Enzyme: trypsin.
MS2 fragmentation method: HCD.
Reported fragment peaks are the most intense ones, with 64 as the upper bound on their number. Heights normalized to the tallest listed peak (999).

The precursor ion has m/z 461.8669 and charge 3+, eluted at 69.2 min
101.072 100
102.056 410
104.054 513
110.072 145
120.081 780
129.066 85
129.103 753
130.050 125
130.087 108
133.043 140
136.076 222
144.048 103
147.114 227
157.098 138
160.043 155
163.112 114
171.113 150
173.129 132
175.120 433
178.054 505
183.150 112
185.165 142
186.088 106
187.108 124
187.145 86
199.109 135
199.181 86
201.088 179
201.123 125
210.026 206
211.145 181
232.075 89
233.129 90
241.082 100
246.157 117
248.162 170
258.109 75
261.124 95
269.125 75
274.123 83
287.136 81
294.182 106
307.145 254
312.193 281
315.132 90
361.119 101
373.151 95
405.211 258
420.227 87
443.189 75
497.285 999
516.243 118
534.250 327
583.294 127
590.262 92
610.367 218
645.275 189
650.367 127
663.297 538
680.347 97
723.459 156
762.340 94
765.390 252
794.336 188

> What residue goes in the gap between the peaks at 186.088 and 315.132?
The distance between the peaks is 129.044, which fits the residue mass of glutamate (E), 129.043.

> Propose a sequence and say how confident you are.
GGAEQFMEETER (firm, 99%)

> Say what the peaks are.
101.07	imm. Q
102.06	imm. E
104.05	imm. M
120.08	imm. F
175.12	y1
186.09	b3
258.11	int(GAE)
287.14	y2-NH3
315.13	b4
405.21	y3
443.19	b5
516.24	y4-H2O
534.25	y4
590.26	b6
663.30	y5
794.34	y6

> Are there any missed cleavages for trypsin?
No missed cleavages.

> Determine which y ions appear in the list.
y1, y3, y4, y5 and y6.